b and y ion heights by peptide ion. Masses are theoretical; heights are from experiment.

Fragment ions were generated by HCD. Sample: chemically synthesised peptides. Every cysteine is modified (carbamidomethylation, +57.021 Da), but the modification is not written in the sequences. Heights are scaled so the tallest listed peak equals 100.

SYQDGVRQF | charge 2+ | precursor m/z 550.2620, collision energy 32
[166.09,7] <y1>,
[251.10,22] <b2>,
[294.14,3] <y2>,
[379.16,3] <b3>,
[425.21,3] <y7^2>,
[450.25,28] <y3>,
[549.31,9] <y4>,
[606.34,76] <y5>,
[721.36,90] <y6>,
[806.38,5] <b7>,
[849.42,100] <y7>,
[934.44,2] <b8>

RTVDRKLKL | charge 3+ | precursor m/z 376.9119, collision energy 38
[132.10,64] <y1>,
[258.16,35] <b2>,
[260.20,19] <y2>,
[314.68,35] <b5^2>,
[357.22,36] <b3>,
[378.73,69] <b6^2>,
[435.27,32] <b7^2>,
[472.25,100] <b4>,
[499.32,20] <b8^2>,
[628.35,12] <b5>

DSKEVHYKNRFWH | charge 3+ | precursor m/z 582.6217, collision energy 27
[156.08,100] <y1>,
[203.07,5] <b2>,
[348.67,10] <b6^2>,
[444.24,10] <y6^2>,
[460.20,10] <b4>,
[494.25,10] <b8^2>,
[525.77,33] <y7^2>,
[551.27,5] <b9^2>,
[559.27,10] <b5>,
[594.30,33] <y8^2>,
[643.83,52] <y9^2>,
[696.33,19] <b6>,
[702.85,14] <b11^2>,
[708.35,90] <y10^2>,
[759.37,14] <y5>,
[772.40,43] <y11^2>,
[795.89,52] <b12^2>,
[815.92,10] <y12^2>,
[887.46,14] <y6>,
[1050.53,10] <y7>

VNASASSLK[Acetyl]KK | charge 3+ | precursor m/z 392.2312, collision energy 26
[147.11,8] <y1>,
[214.12,30] <b2>,
[275.21,10] <y2>,
[285.16,2] <b3>,
[323.22,7] <y5^2>,
[366.73,27] <y6^2>,
[402.25,43] <y7^2>,
[445.31,17] <y3>,
[445.77,80] <y8^2>,
[481.29,100] <y9^2>,
[538.31,88] <y10^2>,
[558.40,13] <y4>,
[645.43,30] <y5>,
[732.46,60] <y6>,
[803.50,39] <y7>,
[890.53,49] <y8>,
[961.57,2] <y9>

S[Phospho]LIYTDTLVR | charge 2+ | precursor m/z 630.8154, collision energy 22
[175.12,3] <y1>,
[274.19,3] <y2>,
[281.09,10] <b2>,
[387.27,2] <y3>,
[394.17,43] <b3>,
[434.23,1] <y7^2>,
[488.32,2] <y4>,
[490.77,8] <y8^2>,
[557.24,2] <b4>,
[704.39,31] <y6>,
[867.46,100] <y7>,
[980.54,12] <y8>

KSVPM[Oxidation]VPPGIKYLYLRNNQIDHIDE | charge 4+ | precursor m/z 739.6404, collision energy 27
[148.06,21] <y1>,
[216.13,6] <b2>,
[263.09,21] <y2>,
[280.15,6] <b5^2>,
[315.20,38] <b3>,
[376.17,9] <y3>,
[378.21,6] <b7^2>,
[513.23,15] <y4>,
[559.29,12] <b5>,
[627.30,3] <y10^2>,
[628.26,6] <y5>,
[645.33,18] <y15^3>,
[657.37,12] <b12^2>,
[658.36,41] <b6>,
[683.03,3] <y16^3>,
[713.91,6] <b13^2>,
[734.38,21] <y18^3>,
[741.34,6] <y6>,
[765.37,21] <y12^2>,
[766.73,59] <y19^3>,
[799.76,6] <y20^3>,
[815.11,41] <b21^3>,
[821.91,21] <y13^2>,
[852.46,3] <b8>,
[860.80,50] <b22^3>,
[881.12,100] <y22^3>,
[898.49,6] <b23^3>,
[903.44,47] <y14^2>,
[909.49,12] <b9>,
[914.14,6] <y23^3>,
[943.15,6] <y24^3>,
[967.49,18] <y15^2>,
[1022.57,21] <b10>,
[1024.03,6] <y16^2>,
[1052.54,6] <y17^2>,
[1101.07,12] <y18^2>,
[1149.60,38] <y19^2>,
[1222.16,12] <b21^2>

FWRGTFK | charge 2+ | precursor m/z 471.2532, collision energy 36
[147.11,100] <y1>,
[294.18,27] <y2>,
[324.67,2] <b5^2>,
[334.15,22] <b2>,
[395.23,3] <y3>,
[397.72,14] <y6^2>,
[452.25,12] <y4>,
[490.26,32] <b3>,
[547.28,13] <b4>,
[608.35,35] <y5>,
[648.33,81] <b5>,
[794.43,69] <y6>

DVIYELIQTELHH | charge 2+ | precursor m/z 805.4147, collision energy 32
[156.08,35] <y1>,
[215.10,100] <b2>,
[293.14,20] <y2>,
[328.19,75] <b3>,
[491.25,18] <b4>,
[535.26,13] <y4>,
[620.29,28] <b5>,
[636.31,34] <y5>,
[641.82,6] <y10^2>,
[698.37,6] <y11^2>,
[733.38,17] <b6>,
[764.37,35] <y6>,
[877.45,51] <y7>,
[990.54,37] <y8>,
[1119.58,34] <y9>,
[1282.64,41] <y10>

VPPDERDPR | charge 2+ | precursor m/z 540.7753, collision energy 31
[175.12,5] <y1>,
[272.17,100] <y2>,
[809.38,81] <b7>,
[884.42,1] <y7>